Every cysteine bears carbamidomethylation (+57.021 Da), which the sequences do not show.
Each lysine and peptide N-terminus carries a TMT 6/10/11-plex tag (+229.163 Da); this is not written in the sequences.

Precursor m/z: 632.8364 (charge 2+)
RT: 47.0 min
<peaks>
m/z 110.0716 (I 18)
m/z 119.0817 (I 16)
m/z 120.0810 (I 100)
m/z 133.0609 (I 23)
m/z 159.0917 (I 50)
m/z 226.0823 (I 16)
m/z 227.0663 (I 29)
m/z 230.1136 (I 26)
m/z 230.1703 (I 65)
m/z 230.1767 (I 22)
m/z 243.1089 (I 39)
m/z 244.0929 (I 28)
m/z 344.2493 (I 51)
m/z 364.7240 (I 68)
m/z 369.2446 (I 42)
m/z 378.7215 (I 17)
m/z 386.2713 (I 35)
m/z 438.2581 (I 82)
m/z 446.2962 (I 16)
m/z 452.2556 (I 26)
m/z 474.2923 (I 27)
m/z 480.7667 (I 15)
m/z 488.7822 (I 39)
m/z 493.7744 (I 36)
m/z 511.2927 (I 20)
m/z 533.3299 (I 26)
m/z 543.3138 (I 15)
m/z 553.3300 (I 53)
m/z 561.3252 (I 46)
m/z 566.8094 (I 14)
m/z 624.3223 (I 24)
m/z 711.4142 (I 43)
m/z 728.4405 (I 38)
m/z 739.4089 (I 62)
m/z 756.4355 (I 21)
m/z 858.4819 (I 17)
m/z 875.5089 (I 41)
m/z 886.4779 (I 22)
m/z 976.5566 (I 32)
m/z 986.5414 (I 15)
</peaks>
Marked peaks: 120.0810 immonium F, 133.0609 y1, 159.0917 immonium W, 230.1703 intact tag, 243.1089 y2-H2O, 244.0929 y2-NH3, 378.7215 b4^2, 386.2713 b1, 452.2556 b5^2, 493.7744 b6-H2O^2, 553.3300 b3-NH3, 566.8094 b7^2, 624.3223 parent-NH3^2, 728.4405 a4, 739.4089 b4-NH3, 756.4355 b4, 886.4779 b5-NH3, 986.5414 b6-H2O
Top hit: RPSWFTQN (0.95)
Matched intensity: 49% | Bonds covered: 4 of 7 | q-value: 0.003 | Source protein: Large ribosomal subunit protein bL32m (MRPL32, Q9BYC8) | Position in protein: 181-188 | Organism: Homo sapiens | Measured neutral mass: 1263.658 Da | Order not fixed by the main ion series: P2-W4, T6-Q7

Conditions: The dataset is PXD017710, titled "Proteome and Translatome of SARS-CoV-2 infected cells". The sample was obtained from Homo sapiens. Sample conditions: run type: fraction series; material: cells; fraction: 7. Proteins were cut into peptides with trypsin. Spectra were acquired by HCD fragmentation; the instrument was Q Exactive HF.